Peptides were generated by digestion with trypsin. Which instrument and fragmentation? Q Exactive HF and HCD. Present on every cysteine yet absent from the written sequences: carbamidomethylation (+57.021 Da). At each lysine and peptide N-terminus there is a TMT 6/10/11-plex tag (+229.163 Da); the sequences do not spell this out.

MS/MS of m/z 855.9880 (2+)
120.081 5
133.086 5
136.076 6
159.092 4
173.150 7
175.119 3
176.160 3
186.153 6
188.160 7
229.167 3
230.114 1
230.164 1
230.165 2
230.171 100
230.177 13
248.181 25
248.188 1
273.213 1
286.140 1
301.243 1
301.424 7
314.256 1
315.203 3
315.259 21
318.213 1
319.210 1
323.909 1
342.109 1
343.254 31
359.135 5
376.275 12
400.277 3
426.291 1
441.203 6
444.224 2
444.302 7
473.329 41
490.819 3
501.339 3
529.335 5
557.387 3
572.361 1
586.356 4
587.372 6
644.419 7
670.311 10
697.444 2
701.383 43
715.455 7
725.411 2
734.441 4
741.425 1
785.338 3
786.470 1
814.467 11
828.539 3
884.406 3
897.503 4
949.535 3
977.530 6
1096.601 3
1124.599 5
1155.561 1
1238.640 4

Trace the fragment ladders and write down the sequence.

With m/z 855.9880 and charge 2+, the precursor has a neutral mass of 1709.961 Da.

y series from the C-terminal end, starting value H2O + H+ (19.018):
y1 376.275: +357.257 = K(+229.16)
y2 473.329: +97.054 = P
y3 587.372: +114.043 = N
y4 734.441: +147.069 = F
y5 897.503: +163.062 = Y
Gap between the last y ion and the whole peptide (MH+): 813.47 = an unresolved gap

From the N-terminus, the b series, with one proton (1.007) as its origin:
b1 343.254: +342.247 = L/I with the terminal +229.16
b2 529.335: +186.081 = W
b3 586.356: +57.021 = G
b4 701.383: +115.027 = D
b5 814.467: +113.084 = L/I
b6 977.530: +163.063 = Y
b7 1124.599: +147.069 = F
b8 1238.640: +114.041 = N
Mass difference, last b ion to MH+ minus H2O: 454.32 = maybe K(+229.16) + P; order not shown

Peptide matched to the spectrum: LWGDIYFNPK, computed mass 1709.955 Da. Caveat: nothing in these steps tells L from I.

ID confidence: 0.99
Assignments: imm. F = 120.081; imm. Y = 136.076; imm. W = 159.092; cleaved tag = 230.171; internal-GDI = 286.140; a1 = 315.259; b1 = 343.254; internal-WGD = 359.135; y1 = 376.275; y2 = 473.329; a2 = 501.339; b2 = 529.335; b3 = 586.356; y3 = 587.372; b4 = 701.383; y4 = 734.441; a5 = 786.470; b5 = 814.467; y5 = 897.503; a6 = 949.535; b6 = 977.530; a7 = 1096.601; b7 = 1124.599; b8 = 1238.640